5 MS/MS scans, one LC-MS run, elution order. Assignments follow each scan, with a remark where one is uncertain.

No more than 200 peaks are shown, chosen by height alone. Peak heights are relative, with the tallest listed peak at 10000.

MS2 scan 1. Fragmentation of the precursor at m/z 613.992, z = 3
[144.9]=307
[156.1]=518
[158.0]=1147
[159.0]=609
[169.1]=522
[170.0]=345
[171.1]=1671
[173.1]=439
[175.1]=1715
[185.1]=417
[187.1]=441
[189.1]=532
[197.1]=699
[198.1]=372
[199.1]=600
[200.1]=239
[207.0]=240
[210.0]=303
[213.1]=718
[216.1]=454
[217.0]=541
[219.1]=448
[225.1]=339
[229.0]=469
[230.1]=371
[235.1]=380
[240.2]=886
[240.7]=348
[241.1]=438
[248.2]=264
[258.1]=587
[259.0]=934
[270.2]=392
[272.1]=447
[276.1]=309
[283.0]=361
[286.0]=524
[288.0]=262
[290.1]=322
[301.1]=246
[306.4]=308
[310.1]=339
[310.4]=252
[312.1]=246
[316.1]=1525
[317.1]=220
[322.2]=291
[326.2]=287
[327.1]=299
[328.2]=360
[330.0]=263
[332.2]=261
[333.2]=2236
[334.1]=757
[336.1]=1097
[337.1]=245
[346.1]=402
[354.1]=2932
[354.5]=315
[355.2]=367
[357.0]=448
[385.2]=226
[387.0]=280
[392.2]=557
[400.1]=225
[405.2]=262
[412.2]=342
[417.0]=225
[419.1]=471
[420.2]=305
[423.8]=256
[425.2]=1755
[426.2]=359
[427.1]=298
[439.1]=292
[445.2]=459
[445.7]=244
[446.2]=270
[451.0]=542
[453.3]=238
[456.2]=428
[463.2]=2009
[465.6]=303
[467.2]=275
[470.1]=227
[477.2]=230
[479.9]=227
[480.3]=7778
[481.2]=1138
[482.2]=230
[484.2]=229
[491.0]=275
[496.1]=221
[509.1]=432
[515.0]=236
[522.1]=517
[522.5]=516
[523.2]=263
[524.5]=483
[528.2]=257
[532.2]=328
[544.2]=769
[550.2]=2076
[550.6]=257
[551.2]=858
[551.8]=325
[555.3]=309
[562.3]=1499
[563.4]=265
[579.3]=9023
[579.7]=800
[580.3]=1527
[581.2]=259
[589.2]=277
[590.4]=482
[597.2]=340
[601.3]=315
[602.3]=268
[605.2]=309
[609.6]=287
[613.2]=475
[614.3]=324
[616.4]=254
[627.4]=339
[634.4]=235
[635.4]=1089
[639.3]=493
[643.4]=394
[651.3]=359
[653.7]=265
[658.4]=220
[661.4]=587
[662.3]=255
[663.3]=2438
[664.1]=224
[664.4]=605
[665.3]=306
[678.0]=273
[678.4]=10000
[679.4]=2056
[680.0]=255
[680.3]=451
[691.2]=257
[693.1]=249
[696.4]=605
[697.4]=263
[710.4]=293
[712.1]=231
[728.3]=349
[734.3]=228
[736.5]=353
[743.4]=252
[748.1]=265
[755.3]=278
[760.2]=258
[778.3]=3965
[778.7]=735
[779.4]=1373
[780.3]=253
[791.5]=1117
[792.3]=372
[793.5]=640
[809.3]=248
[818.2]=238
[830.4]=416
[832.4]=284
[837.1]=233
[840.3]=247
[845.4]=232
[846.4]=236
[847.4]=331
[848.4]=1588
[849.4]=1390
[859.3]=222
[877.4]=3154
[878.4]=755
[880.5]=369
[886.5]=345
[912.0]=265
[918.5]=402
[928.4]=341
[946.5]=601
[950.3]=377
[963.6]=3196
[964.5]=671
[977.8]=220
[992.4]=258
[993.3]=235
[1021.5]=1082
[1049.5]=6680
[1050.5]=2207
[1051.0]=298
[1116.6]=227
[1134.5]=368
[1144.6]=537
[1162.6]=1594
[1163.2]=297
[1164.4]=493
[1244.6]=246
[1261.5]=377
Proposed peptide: SEHPVIDVN[+0.9840]GIVVFGTR (strong, 95%)
Calculated mass: 1838.9527 Da
Cleavages seen: 13 of 16
Observed mass: 1838.954 Da
Order not fixed by the main ion series: S1-H3, P4-V5
Annotation: y1+ 175.1 | y2+ 276.1 | y3+ 333.2 | y4+ 480.3 | y5+ 579.3 | y6+ 678.4 | y7+ 791.5 | y8+ 848.4 | y8++ 425.2 | y9+ 963.6 | b3+ 354.1 | b5+ 550.2 | b6+ 663.3 | b7+ 778.3 | b10+ 1049.5 | b11+ 1162.6 | y1-NH3+ 158.0 | y3-NH3+ 316.1 | y4-NH3+ 463.2 | y5-NH3+ 562.3 | b3-H2O+ 336.1 | b8+ or y16++ 877.4 | y4+ 13C 481.2 | y5-NH3+ 13C 563.4 | y6+ 13C 679.4 | y7+ 13C 792.3 | y9+ 13C 964.5 | b10+ 13C 1050.5

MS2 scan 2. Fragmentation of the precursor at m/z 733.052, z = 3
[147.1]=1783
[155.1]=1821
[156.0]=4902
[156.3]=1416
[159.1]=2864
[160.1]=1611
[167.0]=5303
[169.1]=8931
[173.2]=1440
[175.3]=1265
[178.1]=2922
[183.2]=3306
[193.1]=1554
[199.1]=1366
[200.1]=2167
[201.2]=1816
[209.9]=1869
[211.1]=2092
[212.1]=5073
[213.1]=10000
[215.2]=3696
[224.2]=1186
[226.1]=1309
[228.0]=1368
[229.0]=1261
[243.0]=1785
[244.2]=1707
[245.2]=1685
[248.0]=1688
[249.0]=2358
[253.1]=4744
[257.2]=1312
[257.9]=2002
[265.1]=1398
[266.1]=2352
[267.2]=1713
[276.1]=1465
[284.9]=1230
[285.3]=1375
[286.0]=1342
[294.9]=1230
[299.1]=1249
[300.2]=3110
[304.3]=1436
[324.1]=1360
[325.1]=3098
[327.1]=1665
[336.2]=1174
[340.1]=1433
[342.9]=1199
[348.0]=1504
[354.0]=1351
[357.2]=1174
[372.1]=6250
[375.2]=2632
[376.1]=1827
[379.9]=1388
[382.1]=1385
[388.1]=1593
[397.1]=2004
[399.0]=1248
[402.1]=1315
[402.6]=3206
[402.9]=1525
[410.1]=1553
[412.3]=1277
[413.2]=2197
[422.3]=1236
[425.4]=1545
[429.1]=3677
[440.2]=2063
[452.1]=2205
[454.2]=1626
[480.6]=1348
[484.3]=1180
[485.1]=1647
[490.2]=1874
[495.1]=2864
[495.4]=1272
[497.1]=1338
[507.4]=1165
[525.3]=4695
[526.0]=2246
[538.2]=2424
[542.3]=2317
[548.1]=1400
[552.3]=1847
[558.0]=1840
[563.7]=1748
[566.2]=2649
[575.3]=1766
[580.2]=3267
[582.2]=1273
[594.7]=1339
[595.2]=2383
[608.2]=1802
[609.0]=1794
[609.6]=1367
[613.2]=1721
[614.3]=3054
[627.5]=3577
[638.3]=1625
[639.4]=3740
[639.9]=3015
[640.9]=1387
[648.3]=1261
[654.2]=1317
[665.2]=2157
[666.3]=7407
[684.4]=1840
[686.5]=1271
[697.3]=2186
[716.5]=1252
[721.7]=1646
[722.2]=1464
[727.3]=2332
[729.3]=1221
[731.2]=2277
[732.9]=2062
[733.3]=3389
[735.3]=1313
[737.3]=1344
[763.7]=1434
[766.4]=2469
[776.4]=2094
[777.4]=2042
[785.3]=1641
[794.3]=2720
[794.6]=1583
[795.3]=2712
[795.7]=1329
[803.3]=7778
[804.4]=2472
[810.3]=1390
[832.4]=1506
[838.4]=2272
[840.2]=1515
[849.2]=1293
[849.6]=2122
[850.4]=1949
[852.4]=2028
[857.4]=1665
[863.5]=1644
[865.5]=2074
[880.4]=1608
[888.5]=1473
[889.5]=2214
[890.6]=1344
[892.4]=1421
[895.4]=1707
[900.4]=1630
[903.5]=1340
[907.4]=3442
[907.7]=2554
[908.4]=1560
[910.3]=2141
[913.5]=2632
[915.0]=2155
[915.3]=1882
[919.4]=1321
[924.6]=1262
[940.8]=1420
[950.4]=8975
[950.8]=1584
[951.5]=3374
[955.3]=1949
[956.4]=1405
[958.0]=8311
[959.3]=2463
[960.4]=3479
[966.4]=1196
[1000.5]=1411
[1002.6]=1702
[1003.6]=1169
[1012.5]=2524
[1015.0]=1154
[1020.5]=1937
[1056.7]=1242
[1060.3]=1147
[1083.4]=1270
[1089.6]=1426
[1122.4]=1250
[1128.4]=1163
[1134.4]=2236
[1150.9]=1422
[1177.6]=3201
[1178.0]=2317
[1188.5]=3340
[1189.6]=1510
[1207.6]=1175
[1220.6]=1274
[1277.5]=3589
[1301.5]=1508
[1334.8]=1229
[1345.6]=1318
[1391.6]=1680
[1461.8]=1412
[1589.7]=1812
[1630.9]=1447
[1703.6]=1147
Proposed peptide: LEDHLEGIINIFHQYSIR (very strong, 99%)
Calculated mass: 2196.1328 Da
Cleavages seen: 15 of 17
Observed mass: 2196.134 Da
Order not fixed by the main ion series: L1-E2, S16-I17
Annotation: y1+ 175.3 | y3+ 375.2 | y4+ 538.2 | y5+ 666.3 | y6+ 803.3 | y7+ 950.4 | y9+ 1177.6 | y13+ 1589.7 | y15+++ 614.3 | b2+ 243.0 | b4+ 495.1 | b5+ 608.2 | b6+ 737.3 | b7+ 794.3 | b8+ 907.4 | b9+ 1020.5 | b10+ 1134.4 | a2+ 215.2 | y6+ 13C 804.4

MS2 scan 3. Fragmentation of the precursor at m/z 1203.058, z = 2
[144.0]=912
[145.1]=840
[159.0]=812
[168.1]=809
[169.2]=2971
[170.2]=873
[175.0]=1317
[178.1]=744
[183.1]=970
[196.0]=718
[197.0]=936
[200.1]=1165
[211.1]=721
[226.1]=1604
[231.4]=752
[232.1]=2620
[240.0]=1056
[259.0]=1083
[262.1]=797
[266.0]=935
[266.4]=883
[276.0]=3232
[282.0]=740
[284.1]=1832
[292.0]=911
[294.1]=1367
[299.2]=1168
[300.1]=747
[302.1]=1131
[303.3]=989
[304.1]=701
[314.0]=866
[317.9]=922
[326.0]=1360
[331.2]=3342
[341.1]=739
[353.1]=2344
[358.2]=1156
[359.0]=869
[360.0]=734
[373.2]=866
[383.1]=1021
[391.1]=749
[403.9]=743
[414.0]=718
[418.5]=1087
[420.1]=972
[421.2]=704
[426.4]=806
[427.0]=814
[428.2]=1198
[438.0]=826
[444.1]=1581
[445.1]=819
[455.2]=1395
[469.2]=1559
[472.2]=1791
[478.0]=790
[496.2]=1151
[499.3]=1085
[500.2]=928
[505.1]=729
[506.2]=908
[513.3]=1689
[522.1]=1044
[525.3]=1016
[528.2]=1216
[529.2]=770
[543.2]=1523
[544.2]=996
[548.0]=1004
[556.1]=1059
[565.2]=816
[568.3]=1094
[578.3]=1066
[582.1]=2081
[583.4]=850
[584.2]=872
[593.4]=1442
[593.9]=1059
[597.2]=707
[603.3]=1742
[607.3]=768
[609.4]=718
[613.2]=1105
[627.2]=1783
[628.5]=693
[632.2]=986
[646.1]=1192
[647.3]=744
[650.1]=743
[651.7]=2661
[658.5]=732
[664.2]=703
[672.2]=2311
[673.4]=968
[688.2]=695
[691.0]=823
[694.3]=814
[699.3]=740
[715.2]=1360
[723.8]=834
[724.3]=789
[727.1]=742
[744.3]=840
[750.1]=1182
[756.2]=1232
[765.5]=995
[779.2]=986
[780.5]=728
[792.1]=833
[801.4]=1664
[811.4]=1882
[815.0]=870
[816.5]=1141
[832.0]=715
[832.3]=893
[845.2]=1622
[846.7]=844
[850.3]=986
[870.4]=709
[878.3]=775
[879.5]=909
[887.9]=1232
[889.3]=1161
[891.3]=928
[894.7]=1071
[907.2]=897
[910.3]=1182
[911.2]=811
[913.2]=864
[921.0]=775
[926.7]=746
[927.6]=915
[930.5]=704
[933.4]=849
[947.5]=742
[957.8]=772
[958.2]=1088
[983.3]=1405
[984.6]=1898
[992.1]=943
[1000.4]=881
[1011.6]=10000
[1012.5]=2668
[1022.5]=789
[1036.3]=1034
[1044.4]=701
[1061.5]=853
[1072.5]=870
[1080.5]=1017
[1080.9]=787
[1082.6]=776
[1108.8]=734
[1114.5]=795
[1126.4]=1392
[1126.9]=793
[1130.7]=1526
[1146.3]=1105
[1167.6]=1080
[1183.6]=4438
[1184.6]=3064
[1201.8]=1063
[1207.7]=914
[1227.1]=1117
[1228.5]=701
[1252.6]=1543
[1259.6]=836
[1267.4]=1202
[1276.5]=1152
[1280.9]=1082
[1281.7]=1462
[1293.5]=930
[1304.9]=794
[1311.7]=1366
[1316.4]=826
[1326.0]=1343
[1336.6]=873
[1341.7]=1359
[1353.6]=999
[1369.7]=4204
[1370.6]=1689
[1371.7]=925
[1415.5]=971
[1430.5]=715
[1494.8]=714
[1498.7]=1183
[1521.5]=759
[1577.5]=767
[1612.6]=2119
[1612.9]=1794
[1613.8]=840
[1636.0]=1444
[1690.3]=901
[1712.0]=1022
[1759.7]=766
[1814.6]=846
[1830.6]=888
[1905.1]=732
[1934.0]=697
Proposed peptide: DC[+57.0215]PVSSFNEWD[+57.0215]PLEEVIVGR (moderate, 75%)
Observed mass: 2404.101 Da
Annotation: y1+ 175.0 | y2+ 232.1 | y3+ 331.2 | y5+ 543.2 | y6+ 672.2 | y7+ 801.4 | y9+ 1011.6 | y10+ 1183.6 | y11+ 1369.7 | y12+ 1498.7 | y12++ 750.1 | y13+ 1612.9 | y14+ 1759.7 | y16+ 1934.0 | b2+ 276.0 | b3+ 373.2 | b4+ 472.2 | b6+ 646.1 | b8+ 907.2 | b9+ 1036.3 | y5-H2O+ 525.3 | b8-H2O+ 889.3 | a4+ or y4+ 444.1 | immonium W 159.0 | y6+ 13C 673.4 | y9+ 13C 1012.5 | y10+ 13C 1184.6 | y11+ 13C 1370.6 | y13+ 13C 1613.8

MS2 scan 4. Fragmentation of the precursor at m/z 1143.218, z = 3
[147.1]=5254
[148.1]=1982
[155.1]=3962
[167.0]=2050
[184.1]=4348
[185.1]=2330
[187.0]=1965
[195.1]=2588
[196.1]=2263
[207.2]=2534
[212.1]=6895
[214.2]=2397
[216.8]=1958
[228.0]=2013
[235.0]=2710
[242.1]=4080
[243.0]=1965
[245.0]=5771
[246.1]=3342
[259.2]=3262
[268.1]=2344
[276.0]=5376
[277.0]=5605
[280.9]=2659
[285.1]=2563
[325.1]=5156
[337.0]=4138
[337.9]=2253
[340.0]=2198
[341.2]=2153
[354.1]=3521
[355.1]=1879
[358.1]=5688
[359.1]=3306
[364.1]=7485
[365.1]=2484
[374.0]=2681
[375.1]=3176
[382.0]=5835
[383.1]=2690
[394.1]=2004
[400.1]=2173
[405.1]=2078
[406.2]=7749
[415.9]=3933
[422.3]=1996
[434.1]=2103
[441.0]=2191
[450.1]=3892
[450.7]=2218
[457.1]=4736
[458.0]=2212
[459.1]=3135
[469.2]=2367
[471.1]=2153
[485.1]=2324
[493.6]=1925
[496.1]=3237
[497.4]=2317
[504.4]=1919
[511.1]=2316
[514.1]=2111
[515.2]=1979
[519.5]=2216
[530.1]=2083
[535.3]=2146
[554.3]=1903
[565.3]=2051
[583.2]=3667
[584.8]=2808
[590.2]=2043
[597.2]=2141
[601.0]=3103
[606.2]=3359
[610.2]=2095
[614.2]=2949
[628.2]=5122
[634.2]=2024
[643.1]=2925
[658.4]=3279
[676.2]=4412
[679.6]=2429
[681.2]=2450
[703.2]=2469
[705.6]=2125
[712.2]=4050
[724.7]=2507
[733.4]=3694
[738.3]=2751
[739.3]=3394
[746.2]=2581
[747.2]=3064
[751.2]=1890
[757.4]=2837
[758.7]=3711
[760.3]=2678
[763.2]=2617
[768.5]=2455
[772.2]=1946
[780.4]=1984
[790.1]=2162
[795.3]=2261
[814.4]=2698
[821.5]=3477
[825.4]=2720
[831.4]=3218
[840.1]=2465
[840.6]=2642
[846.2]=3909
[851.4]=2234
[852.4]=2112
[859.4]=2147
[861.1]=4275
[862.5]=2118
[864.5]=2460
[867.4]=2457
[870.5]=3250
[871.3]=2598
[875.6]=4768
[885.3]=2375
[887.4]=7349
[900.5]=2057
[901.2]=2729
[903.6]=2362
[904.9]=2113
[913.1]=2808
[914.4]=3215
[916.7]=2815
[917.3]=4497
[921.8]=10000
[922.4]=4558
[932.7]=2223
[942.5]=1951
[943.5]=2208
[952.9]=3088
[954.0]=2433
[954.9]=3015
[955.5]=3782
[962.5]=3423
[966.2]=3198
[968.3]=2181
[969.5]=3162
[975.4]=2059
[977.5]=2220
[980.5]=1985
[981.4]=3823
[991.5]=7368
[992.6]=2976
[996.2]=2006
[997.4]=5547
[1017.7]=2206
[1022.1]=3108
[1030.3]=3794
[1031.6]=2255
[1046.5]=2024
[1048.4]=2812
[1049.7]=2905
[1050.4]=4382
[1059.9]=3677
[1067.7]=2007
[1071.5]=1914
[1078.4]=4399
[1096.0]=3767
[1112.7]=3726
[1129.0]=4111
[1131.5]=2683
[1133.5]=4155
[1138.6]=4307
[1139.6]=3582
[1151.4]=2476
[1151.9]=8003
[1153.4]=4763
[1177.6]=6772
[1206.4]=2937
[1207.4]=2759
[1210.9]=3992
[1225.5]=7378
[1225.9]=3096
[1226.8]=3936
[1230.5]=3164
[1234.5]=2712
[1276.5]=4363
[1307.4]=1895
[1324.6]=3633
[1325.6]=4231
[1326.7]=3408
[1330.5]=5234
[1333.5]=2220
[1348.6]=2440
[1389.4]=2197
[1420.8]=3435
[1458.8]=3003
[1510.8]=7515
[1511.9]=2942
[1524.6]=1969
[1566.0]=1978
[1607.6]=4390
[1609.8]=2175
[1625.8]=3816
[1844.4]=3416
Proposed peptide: GPSTLD[+57.0215]ELFEELDKNGDGEVSFEEFQVLVK (weak, 45%) or [+57.0215]-GPSTLDELFEELDKNGDGEVSFEEFQVLVK (very weak, 20%) or GPSTLDE[+57.0215]LFEELDKNGDGEVSFEEFQVLVK (very weak, 10%)
Too few site-determining ions to place the modification firmly.
Observed mass: 3426.632 Da
Annotation for the leading candidate: y1+ 147.1 | y6+ 733.4 | y7+ 862.5 | y8+ 991.5 | y9+ 1138.6 | y10+ 1225.5 | y11+ 1324.6 | y13+ 1510.8 | y14+ 1625.8 | y21++ 1206.4 | b2+ 155.1 | b3+ 242.1 | b6+ 628.2 | b7+ 757.4 | b8+ 870.5 | b24++ 1348.6 | b15-H2O++ 864.5 | a3+ 214.2 | y8+ 13C 992.6 | y9+ 13C 1139.6 | y13+ 13C 1511.9

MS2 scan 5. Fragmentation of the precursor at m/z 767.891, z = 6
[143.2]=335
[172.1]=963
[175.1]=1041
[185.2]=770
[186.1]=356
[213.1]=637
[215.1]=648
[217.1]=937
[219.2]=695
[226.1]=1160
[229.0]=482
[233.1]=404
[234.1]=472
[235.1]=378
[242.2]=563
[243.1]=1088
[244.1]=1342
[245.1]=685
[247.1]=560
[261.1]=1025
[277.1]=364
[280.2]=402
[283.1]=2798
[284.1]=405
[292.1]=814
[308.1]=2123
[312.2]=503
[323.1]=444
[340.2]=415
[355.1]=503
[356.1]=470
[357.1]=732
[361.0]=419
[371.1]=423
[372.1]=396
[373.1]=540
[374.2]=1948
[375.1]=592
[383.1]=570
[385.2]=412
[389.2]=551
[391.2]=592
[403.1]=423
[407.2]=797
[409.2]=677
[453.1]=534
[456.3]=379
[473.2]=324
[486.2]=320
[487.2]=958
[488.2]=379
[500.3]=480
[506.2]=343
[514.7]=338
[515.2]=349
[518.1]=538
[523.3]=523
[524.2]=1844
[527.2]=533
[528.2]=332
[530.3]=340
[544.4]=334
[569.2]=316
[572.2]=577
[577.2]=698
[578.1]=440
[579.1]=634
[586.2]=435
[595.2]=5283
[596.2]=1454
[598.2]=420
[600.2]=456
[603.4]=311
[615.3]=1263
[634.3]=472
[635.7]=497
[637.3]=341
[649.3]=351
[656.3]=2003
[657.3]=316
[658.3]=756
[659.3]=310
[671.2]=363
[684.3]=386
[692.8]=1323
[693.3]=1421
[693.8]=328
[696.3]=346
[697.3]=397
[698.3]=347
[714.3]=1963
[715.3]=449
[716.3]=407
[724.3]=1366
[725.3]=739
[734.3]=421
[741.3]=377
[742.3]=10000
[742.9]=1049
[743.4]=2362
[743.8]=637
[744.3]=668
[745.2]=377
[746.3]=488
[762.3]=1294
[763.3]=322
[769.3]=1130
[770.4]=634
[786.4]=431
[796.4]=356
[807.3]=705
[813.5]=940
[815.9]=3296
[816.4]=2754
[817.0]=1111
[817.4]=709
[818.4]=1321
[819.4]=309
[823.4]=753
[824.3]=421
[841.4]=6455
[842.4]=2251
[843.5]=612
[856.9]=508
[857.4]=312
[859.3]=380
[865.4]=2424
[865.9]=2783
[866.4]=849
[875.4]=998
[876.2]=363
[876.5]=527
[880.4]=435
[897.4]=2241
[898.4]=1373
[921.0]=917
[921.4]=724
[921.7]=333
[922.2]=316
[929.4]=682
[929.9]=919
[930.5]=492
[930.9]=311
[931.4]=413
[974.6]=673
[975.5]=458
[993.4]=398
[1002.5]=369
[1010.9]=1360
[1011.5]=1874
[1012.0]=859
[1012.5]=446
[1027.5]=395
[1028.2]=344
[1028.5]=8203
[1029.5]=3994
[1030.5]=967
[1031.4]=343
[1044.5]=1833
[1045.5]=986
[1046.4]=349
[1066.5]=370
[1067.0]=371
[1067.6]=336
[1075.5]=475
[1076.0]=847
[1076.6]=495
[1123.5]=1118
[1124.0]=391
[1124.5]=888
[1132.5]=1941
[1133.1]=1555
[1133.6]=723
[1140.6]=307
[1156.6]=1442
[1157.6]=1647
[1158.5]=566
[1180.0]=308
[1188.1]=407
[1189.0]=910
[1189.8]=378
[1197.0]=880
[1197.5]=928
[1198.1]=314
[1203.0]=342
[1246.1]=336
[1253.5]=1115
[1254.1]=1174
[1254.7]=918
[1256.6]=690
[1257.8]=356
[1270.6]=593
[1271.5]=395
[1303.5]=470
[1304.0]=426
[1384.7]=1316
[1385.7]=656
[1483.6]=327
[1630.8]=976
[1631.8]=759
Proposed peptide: [+57.0215]-LHTDAFVPGQPFELQFLVLENEYQVFVNNKPIC[+57.0215]QFAHR (moderate, 65%) or LH[+57.0215]TDAFVPGQPFELQFLVLENEYQVFVNNKPIC[+57.0215]QFAHR (very weak, 10%)
Too few site-determining ions to place the modification firmly.
Observed mass: 4601.302 Da
Annotation for the leading candidate: y1+ 175.1 | y2+ 312.2 | y3+ 383.1 | y4+ 530.3 | y5+ 658.3 | y6+ 818.4 | y8+ 1028.5 | y9+ 1156.6 | y10+ 1270.6 | y11+ 1384.7 | y11++ 692.8 | y13+ 1630.8 | y13++ 815.9 | y18++ 1132.5 | y19++ 1197.0 | y20++ 1254.1 | b2+ 308.1 | b3+ 409.2 | b4+ 524.2 | b5+ 595.2 | b6+ 742.3 | b7+ 841.4 | b10+ 1123.5 | b3-H2O+ 391.2 | b4-H2O+ 506.2 | b5-H2O+ 577.2 | b6-H2O+ 724.3 | b7-H2O+ 823.4 | a2+ 280.2 | a7+ 813.5 | y8-NH3+ or y16++ 1011.5 | b5+ 13C 596.2 | y5+ 13C 659.3 | b6-H2O+ 13C 725.3 | y6+ 13C 819.4 | b7-H2O+ 13C 824.3 | b7+ 13C 842.4 | y8+ 13C 1029.5 | y10+ 13C 1271.5 | y11+ 13C 1385.7 | y13+ 13C 1631.8

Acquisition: Digestion enzyme: trypsin. MS2 fragmentation method: HCD. MS2 resolution: low (0.5 m/z tolerance).